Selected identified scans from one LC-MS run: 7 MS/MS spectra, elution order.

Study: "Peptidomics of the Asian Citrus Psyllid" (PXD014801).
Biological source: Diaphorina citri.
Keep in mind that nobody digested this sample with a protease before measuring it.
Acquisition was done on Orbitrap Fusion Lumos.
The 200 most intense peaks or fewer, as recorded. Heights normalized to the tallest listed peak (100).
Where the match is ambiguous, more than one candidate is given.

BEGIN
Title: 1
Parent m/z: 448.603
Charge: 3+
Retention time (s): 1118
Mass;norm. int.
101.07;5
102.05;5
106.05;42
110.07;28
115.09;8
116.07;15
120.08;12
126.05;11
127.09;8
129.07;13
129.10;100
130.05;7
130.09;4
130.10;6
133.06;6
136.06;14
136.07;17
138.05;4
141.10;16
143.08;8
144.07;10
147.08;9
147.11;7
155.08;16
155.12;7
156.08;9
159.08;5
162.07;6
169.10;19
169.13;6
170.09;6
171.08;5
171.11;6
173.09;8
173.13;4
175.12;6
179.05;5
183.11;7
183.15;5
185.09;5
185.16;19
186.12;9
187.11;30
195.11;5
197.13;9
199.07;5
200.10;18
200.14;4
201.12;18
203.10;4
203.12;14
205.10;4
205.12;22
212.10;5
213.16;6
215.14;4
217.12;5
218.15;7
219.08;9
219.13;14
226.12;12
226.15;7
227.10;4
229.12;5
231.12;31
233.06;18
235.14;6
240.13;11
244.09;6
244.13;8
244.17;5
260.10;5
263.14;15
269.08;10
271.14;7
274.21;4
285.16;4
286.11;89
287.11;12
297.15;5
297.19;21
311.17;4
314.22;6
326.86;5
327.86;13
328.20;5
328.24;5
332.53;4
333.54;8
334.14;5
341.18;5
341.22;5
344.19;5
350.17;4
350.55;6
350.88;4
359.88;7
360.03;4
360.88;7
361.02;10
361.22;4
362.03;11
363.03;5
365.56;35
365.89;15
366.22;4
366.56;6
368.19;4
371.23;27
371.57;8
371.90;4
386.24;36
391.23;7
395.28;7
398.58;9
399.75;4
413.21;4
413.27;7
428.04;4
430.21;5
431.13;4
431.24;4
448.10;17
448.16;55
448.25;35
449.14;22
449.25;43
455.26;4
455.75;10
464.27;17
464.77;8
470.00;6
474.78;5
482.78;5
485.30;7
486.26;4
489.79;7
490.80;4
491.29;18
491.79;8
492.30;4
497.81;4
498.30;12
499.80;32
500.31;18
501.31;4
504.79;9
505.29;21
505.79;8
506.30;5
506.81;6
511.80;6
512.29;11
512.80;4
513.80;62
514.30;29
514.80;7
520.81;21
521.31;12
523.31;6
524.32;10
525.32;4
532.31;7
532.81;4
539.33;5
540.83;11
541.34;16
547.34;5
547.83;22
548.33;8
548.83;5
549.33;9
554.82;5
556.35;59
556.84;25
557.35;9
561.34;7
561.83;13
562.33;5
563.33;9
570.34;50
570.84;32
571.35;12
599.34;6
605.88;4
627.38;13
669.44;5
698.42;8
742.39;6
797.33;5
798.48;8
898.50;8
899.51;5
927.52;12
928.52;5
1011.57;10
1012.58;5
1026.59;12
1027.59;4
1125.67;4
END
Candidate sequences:
1. KGKVQKEEVLVS 99%
Assigned peaks: 106.05 = y1; 205.12 = y2; 344.19 = y9^3; 186.12 = b2; 314.22 = b3; 541.34 = b5; 669.44 = b6; 798.48 = b7; 399.75 = b7^2; 927.52 = b8; 464.27 = b8^2; 1026.59 = b9; 513.80 = b9^2; 570.34 = b10^2; 187.11 = y2-18; 599.34 = y11-18^2; 169.10 = b2-17; 297.19 = b3-17; 395.28 = b4-18; 524.32 = b5-17; 391.23 = b7-17^2; 455.26 = b8-18^2; 455.75 = b8-17^2; 504.79 = b9-18^2; 505.29 = b9-17^2; 561.34 = b10-18^2; 561.83 = b10-17^2; 486.26 = internal KEEV; 101.07 = immonium Q; 102.05 = immonium E; 464.77 = b8^2 M+1; 505.79 = b9-17^2 M+1; 514.30 = b9^2 M+1; 514.80 = b9^2 M+2; 525.32 = b5-17 M+1; 562.33 = b10-17^2 M+1; 570.84 = b10^2 M+1; 571.35 = b10^2 M+2; 928.52 = b8 M+1; 1027.59 = b9 M+1

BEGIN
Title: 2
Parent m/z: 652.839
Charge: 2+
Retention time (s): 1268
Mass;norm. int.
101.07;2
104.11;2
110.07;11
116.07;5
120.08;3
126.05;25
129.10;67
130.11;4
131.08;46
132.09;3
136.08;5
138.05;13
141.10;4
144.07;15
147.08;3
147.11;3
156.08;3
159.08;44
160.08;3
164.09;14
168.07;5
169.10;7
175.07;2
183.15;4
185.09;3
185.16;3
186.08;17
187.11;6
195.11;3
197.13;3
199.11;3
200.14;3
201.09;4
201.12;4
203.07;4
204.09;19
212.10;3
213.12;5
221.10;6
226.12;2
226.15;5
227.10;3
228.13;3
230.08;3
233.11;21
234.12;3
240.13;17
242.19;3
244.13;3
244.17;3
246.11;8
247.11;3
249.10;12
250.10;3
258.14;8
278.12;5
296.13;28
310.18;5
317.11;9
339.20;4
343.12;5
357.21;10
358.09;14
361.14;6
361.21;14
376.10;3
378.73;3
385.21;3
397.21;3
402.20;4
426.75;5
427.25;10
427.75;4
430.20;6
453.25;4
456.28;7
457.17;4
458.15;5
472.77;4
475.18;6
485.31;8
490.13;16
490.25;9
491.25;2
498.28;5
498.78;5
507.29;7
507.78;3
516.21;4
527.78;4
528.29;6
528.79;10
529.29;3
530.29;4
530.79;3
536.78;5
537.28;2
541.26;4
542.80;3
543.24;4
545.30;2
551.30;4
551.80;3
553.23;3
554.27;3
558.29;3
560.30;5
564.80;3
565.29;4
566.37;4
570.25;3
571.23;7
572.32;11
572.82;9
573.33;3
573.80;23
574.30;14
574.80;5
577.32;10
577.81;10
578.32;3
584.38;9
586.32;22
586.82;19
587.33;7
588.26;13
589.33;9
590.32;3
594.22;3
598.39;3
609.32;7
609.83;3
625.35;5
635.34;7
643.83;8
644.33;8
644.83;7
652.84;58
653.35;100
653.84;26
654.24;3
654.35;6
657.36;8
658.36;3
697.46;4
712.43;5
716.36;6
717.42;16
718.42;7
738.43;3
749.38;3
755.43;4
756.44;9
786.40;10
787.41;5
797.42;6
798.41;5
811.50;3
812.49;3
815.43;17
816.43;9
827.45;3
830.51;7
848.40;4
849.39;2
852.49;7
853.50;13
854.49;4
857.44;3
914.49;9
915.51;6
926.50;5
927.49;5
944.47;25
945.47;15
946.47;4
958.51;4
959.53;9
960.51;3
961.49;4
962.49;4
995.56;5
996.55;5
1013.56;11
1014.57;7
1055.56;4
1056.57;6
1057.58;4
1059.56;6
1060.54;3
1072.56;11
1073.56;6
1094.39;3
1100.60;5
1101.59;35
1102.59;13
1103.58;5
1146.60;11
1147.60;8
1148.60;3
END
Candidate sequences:
1. SASDNLKVEKVD 99%
Assigned peaks: 233.11 = y2; 361.21 = y3; 490.25 = y4; 717.42 = y6; 830.51 = y7; 472.77 = y8^2; 1059.56 = y9; 530.29 = y9^2; 1146.60 = y10; 573.80 = y10^2; 609.32 = y11^2; 159.08 = b2; 246.11 = b3; 361.14 = b4; 475.18 = b5; 588.26 = b6; 716.36 = b7; 815.43 = b8; 944.47 = b9; 1072.56 = b10; 536.78 = b10^2; 586.32 = b11^2; 812.49 = y7-18; 564.80 = y10-18^2; 565.29 = y10-17^2; 343.12 = b4-18; 457.17 = b5-18; 458.15 = b5-17; 570.25 = b6-18; 571.23 = b6-17; 797.42 = b8-18; 798.41 = b8-17; 527.78 = b10-18^2; 577.32 = b11-18^2; 131.08 = a2; 643.83 = precursor-18^2; 652.84 = precursor^2; 317.11 = internal SDN; 339.20 = internal KVE-18; 357.21 = internal KVE; 456.28 = internal VEKV; 485.31 = internal KVEK; 132.09 = a2 M+1; 160.08 = b2 M+1; 234.12 = y2 M+1; 491.25 = y4 M+1; 530.79 = y9^2 M+1; 537.28 = b10^2 M+1; 574.30 = y10^2 M+1; 574.80 = y10^2 M+2; 577.81 = b11-18^2 M+1; 578.32 = b11-18^2 M+2; 586.82 = b11^2 M+1; 587.33 = b11^2 M+2; 609.83 = y11^2 M+1; 644.33 = precursor-18^2 M+1; 644.83 = precursor-18^2 M+2; 718.42 = y6 M+1; 816.43 = b8 M+1; 945.47 = b9 M+1; 946.47 = b9 M+2; 1073.56 = b10 M+1; 1147.60 = y10 M+1; 1148.60 = y10 M+2

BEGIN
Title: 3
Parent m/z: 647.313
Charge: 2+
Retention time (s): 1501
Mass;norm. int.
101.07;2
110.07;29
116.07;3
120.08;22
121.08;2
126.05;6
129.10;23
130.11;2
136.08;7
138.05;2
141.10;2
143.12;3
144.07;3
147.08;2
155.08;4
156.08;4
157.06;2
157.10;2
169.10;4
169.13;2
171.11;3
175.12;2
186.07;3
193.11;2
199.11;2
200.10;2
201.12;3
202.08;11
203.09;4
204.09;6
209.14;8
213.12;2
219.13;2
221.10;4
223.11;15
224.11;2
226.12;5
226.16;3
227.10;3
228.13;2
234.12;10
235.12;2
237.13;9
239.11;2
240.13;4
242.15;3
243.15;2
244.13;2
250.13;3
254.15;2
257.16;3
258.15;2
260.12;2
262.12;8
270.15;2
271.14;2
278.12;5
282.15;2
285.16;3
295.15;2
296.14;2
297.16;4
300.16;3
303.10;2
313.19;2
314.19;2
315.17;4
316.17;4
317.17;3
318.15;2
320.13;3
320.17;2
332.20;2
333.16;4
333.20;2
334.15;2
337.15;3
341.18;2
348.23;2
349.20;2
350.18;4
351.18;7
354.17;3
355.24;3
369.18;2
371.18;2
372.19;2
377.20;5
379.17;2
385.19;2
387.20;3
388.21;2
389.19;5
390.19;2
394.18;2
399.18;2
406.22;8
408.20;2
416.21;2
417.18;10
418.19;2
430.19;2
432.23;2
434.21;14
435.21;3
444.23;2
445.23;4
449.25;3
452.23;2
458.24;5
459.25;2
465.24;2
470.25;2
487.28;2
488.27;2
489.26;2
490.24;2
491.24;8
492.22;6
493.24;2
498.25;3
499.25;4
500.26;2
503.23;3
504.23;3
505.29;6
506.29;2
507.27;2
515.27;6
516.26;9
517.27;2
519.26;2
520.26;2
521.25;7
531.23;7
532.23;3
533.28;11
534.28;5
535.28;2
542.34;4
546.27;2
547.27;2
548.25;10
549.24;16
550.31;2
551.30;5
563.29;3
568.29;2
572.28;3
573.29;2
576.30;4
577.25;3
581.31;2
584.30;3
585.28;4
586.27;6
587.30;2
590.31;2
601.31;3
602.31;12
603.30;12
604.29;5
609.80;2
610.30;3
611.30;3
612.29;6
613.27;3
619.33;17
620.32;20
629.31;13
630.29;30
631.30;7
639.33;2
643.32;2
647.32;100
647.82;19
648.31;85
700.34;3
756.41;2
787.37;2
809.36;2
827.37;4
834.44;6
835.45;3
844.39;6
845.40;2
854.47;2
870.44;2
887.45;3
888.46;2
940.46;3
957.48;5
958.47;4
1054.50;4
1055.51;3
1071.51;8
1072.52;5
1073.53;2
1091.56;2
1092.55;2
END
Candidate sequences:
1. SNKGANQSGINFG 99%
Assigned peaks: 223.11 = y2; 337.15 = y3; 1092.55 = y11; 202.08 = b2; 387.20 = b4; 458.24 = b5; 572.28 = b6; 700.34 = b7; 787.37 = b8; 844.39 = b9; 957.48 = b10; 1071.51 = b11; 609.80 = b12^2; 320.13 = y3-17; 369.18 = b4-18; 385.19 = b8-18^2; 827.37 = b9-17; 940.46 = b10-17; 470.25 = b10-18^2; 1054.50 = b11-17; 101.07 = immonium Q; 120.08 = immonium F; 121.08 = immonium F M+1; 224.11 = y2 M+1; 459.25 = b5 M+1; 573.29 = b6 M+1; 610.30 = b12^2 M+1; 845.40 = b9 M+1; 1055.51 = b11-17 M+1; 1072.52 = b11 M+1; 1073.53 = b11 M+2

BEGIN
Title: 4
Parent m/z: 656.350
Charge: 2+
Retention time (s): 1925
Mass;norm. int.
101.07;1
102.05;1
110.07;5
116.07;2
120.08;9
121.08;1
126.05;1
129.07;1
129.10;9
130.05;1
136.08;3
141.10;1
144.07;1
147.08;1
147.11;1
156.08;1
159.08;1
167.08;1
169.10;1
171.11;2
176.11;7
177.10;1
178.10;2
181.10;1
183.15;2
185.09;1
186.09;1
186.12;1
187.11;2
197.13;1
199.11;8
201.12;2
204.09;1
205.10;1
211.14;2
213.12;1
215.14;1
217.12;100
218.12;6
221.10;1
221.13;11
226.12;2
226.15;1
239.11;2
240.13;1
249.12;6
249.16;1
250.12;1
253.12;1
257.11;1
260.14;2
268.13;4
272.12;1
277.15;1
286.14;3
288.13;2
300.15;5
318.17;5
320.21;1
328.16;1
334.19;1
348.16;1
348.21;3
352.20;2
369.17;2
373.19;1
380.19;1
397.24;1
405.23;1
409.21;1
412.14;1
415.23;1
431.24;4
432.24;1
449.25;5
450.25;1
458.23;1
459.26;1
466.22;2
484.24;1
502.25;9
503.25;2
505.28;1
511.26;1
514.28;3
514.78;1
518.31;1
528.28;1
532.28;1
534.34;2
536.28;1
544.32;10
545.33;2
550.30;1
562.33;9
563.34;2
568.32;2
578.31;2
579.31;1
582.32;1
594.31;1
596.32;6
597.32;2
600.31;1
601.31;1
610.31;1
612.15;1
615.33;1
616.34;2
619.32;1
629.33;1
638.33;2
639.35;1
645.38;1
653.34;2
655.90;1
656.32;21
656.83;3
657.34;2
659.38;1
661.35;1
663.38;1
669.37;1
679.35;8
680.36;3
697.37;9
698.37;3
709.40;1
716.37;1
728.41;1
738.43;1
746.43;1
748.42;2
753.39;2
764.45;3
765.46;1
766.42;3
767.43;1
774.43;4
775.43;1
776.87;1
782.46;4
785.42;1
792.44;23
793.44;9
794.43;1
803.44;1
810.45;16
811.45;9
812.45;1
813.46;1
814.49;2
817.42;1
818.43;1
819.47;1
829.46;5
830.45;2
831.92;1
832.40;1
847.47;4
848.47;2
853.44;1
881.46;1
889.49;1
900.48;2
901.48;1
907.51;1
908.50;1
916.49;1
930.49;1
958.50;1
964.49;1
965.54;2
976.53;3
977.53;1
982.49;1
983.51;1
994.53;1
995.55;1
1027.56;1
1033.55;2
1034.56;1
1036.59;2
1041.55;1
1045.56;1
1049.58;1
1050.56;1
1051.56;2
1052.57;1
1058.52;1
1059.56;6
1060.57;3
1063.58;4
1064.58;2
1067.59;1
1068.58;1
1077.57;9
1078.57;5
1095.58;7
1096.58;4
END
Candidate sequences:
1. FTPLHTIPSTPT 99%
Assigned peaks: 217.12 = y2; 318.17 = y3; 502.25 = y5; 615.33 = y6; 853.44 = y8; 1063.58 = y10; 249.12 = b2; 459.26 = b4; 596.32 = b5; 697.37 = b6; 810.45 = b7; 907.51 = b8; 994.53 = b9; 1095.58 = b10; 102.05 = y1-18; 199.11 = y2-18; 300.15 = y3-18; 484.24 = y5-18; 1045.56 = y10-18; 328.16 = b3-18; 578.31 = b5-18; 679.35 = b6-18; 792.44 = b7-18; 889.49 = b8-18; 976.53 = b9-18; 1077.57 = b10-18; 221.13 = a2; 568.32 = a5; 669.37 = a6; 782.46 = a7; 1067.59 = a10; 167.08 = internal PS-18; 183.15 = internal PL-28; 185.09 = internal PS; 197.13 = internal TI-18; 211.14 = internal PL; 215.14 = internal TI; 221.10 = internal HT-18; 239.11 = internal HT; 268.13 = internal PST-18; 286.14 = internal PST; 334.19 = internal LHT-18; 352.20 = internal LHT; 449.25 = internal TPLH; 562.33 = internal PLHTI; 659.38 = internal PLHTIP; 110.07 = immonium H; 120.08 = immonium F; 121.08 = immonium F M+1; 218.12 = y2 M+1; 450.25 = internal TPLH M+1; 503.25 = y5 M+1; 563.34 = internal PLHTI M+1; 579.31 = b5-18 M+1; 597.32 = b5 M+1; 680.36 = b6-18 M+1; 698.37 = b6 M+1; 793.44 = b7-18 M+1; 811.45 = b7 M+1; 812.45 = b7 M+2; 908.50 = b8 M+1; 977.53 = b9-18 M+1; 995.55 = b9 M+1; 1064.58 = y10 M+1; 1078.57 = b10-18 M+1; 1096.58 = b10 M+1

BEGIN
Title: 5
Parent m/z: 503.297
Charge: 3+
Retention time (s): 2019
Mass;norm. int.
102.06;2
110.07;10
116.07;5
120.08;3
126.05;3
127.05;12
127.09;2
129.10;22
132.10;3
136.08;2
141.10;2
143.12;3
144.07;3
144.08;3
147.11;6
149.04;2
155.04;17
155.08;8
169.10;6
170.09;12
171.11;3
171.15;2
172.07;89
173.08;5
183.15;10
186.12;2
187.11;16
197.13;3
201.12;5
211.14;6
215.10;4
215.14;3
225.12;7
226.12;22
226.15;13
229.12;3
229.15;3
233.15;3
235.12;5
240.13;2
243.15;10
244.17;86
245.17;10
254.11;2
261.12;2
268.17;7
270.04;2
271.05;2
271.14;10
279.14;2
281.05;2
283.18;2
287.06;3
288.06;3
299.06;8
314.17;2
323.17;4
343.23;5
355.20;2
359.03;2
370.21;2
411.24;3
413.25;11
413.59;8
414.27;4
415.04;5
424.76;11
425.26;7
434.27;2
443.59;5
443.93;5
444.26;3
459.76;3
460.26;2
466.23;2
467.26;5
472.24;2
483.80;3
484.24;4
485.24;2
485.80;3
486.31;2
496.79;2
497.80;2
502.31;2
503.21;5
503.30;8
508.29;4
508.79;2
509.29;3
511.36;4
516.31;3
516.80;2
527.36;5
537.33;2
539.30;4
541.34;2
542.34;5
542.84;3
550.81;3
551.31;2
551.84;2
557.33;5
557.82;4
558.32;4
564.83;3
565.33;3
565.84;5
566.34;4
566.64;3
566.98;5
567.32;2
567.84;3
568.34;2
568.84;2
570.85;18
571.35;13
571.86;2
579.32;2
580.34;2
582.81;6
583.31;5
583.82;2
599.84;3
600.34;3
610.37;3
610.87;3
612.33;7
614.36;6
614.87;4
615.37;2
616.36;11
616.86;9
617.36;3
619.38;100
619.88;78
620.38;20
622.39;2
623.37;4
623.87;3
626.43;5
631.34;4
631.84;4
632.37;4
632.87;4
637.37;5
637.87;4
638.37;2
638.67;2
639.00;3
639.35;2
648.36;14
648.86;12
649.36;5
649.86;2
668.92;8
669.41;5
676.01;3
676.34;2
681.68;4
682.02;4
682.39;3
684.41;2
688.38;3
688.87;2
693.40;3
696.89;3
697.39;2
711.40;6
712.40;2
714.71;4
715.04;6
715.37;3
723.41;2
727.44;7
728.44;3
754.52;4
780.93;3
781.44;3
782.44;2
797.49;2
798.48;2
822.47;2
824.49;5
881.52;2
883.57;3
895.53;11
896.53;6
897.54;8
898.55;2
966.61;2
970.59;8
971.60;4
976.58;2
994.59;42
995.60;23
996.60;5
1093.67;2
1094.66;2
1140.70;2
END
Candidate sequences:
1. GNVPGLSEKVLAVPK 99%
Assigned peaks: 147.11 = y1; 244.17 = y2; 343.23 = y3; 414.27 = y4; 527.36 = y5; 626.43 = y6; 754.52 = y7; 883.57 = y8; 970.59 = y9; 485.80 = y9^2; 542.34 = y10^2; 1140.70 = y11; 570.85 = y11^2; 619.38 = y12^2; 413.25 = y12^3; 668.92 = y13^2; 172.07 = b2; 271.14 = b3; 632.87 = b13^2; 129.10 = y1-18; 226.15 = y2-18; 610.37 = y12-18^2; 155.04 = b2-17; 254.11 = b3-17; 539.30 = b11-17^2; 144.08 = a2; 243.15 = a3; 503.30 = precursor^3; 127.09 = internal PG-28; 143.12 = internal GL-28; 155.08 = internal PG; 171.11 = internal GL; 197.13 = internal VP; 201.12 = internal LS; 268.17 = internal PGL; 355.20 = internal PGLS; 484.24 = internal PGLSE; 612.33 = internal PGLSEK; 102.06 = immonium E; 173.08 = b2 M+1; 245.17 = y2 M+1; 413.59 = y12^3 M+1; 485.24 = internal PGLSE M+1; 542.84 = y10^2 M+1; 571.35 = y11^2 M+1; 571.86 = y11^2 M+2; 610.87 = y12-18^2 M+1; 619.88 = y12^2 M+1; 620.38 = y12^2 M+2; 669.41 = y13^2 M+1; 971.60 = y9 M+1

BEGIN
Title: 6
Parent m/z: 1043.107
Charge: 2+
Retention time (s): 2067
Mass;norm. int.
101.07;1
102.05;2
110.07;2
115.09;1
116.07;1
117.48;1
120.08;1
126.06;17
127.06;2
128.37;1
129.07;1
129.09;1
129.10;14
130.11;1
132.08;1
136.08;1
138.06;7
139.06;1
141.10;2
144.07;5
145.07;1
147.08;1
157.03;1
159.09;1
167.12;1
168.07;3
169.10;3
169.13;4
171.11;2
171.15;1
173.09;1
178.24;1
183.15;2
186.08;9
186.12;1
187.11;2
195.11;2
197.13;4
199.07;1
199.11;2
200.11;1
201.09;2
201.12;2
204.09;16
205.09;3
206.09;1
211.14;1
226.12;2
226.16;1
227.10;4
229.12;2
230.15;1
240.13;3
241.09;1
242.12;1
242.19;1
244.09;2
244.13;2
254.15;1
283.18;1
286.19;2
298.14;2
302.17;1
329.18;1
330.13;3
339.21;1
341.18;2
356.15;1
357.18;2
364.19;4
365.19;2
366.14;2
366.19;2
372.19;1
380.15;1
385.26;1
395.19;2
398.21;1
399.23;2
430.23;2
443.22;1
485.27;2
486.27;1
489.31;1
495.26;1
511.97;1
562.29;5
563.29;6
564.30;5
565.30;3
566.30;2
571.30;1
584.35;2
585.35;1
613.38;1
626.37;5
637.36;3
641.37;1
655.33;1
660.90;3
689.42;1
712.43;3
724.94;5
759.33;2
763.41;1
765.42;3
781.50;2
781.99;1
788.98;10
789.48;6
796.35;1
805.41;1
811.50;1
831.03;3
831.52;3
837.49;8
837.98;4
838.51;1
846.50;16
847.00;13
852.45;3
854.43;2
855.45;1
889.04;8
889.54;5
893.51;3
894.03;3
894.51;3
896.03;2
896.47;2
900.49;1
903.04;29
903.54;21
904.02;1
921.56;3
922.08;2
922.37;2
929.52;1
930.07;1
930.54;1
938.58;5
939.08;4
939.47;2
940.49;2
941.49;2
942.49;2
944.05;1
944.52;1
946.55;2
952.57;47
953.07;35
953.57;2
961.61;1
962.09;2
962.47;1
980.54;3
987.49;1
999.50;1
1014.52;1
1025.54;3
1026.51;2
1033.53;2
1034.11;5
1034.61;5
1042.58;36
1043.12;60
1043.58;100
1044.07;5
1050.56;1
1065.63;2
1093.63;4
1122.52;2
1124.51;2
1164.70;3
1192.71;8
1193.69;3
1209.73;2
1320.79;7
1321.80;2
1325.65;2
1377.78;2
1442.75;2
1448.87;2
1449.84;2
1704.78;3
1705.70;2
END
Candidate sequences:
1. AGDLLRPEKIVKGAKDIVY 99%
Assigned peaks: 637.36 = y5; 765.42 = y7; 893.51 = y8; 921.56 = y16^2; 129.07 = b2; 244.09 = b3; 357.18 = b4; 626.37 = b6; 852.45 = b8; 980.54 = b9; 1093.63 = b10; 1192.71 = b11; 1320.79 = b12; 660.90 = b12^2; 689.42 = b13^2; 1448.87 = b14; 724.94 = b14^2; 788.98 = b15^2; 846.50 = b16^2; 903.04 = b17^2; 952.57 = b18^2; 837.49 = b16-18^2; 894.03 = b17-18^2; 944.05 = b18-17^2; 101.07 = a2; 329.18 = a4; 1034.11 = precursor-18^2; 186.12 = internal KG; 199.11 = internal PE-28; 201.12 = internal DL-28; 227.10 = internal PE; 229.12 = internal DL; 242.19 = internal KI; 244.13 = internal KD; 372.19 = internal GAKD; 385.26 = internal KGAK; 399.23 = internal GDLL; 102.05 = immonium E; 136.08 = immonium Y; 789.48 = b15^2 M+1; 837.98 = b16-18^2 M+1; 847.00 = b16^2 M+1; 894.51 = y8 M+1; 903.54 = b17^2 M+1; 953.07 = b18^2 M+1; 953.57 = b18^2 M+2; 1034.61 = precursor-18^2 M+1; 1321.80 = b12 M+1

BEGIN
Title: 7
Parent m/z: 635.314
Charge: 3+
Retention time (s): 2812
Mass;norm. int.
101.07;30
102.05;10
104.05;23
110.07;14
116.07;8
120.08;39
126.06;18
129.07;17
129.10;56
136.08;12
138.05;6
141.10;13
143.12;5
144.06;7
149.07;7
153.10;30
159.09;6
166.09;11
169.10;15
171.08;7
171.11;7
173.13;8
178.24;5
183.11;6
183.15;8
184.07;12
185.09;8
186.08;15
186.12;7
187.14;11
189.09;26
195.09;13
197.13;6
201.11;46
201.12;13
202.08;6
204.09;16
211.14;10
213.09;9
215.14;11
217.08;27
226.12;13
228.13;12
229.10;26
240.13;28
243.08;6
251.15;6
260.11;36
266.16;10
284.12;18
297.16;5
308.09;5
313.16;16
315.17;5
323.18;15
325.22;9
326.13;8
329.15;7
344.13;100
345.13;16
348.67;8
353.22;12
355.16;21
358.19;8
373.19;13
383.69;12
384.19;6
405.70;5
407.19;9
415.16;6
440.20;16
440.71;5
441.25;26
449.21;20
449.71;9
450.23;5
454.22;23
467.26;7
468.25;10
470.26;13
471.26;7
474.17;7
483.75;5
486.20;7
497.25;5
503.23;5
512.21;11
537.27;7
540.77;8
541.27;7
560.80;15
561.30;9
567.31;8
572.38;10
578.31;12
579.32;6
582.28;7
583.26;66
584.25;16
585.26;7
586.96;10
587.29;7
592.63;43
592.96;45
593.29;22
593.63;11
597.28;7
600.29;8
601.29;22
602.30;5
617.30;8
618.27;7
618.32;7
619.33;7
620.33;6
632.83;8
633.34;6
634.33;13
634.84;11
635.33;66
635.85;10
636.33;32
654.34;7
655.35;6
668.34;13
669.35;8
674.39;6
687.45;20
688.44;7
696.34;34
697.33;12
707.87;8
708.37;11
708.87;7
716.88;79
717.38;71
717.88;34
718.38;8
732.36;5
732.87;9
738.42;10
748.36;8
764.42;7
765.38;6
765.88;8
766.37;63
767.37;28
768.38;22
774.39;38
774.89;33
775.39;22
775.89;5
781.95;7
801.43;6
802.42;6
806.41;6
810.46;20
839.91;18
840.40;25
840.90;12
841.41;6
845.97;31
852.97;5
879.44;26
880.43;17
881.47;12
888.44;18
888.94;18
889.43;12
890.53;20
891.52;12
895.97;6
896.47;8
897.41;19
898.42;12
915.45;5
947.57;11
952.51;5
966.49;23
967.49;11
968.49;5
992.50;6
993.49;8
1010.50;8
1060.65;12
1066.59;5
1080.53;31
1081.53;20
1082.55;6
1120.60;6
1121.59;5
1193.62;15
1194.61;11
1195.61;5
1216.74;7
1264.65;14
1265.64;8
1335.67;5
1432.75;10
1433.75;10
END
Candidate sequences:
1. GAPMDPAALNSIMGHKFF 99%
Assigned peaks: 166.09 = y1; 313.16 = y2; 441.25 = y3; 578.31 = y4; 766.37 = y6; 383.69 = y6^2; 966.49 = y8; 483.75 = y8^2; 1080.53 = y9; 540.77 = y9^2; 1193.62 = y10; 1264.65 = y11; 632.83 = y11^2; 668.34 = y12^2; 1432.75 = y13; 716.88 = y13^2; 774.39 = y14^2; 839.91 = y15^2; 888.44 = y16^2; 592.63 = y16^3; 129.07 = b2; 226.12 = b3; 707.87 = y13-18^2; 708.37 = y13-17^2; 765.38 = y14-18^2; 765.88 = y14-17^2; 879.44 = y16-18^2; 915.45 = y17-17^2; 101.07 = a2; 240.13 = internal PAA; 284.12 = internal DPA; 297.16 = internal LNS-18; 315.17 = internal LNS; 323.18 = internal GHK; 326.13 = internal MGH; 344.13 = internal PMD; 353.22 = internal PAAL; 355.16 = internal DPAA; 454.22 = internal MGHK; 467.26 = internal PAALN; 470.26 = internal GHKF; 583.26 = internal PMDPAA; 104.05 = immonium M; 110.07 = immonium H; 120.08 = immonium F; 345.13 = internal PMD M+1; 471.26 = internal GHKF M+1; 541.27 = y9^2 M+1; 579.32 = y4 M+1; 592.96 = y16^3 M+1; 593.29 = y16^3 M+2; 593.63 = y16^3 M+3; 708.87 = y13-17^2 M+1; 717.38 = y13^2 M+1; 717.88 = y13^2 M+2; 718.38 = y13^2 M+3; 767.37 = y6 M+1; 774.89 = y14^2 M+1; 775.39 = y14^2 M+2; 775.89 = y14^2 M+3; 840.40 = y15^2 M+1; 840.90 = y15^2 M+2; 888.94 = y16^2 M+1; 889.43 = y16^2 M+2; 967.49 = y8 M+1; 1081.53 = y9 M+1; 1265.64 = y11 M+1; 1433.75 = y13 M+1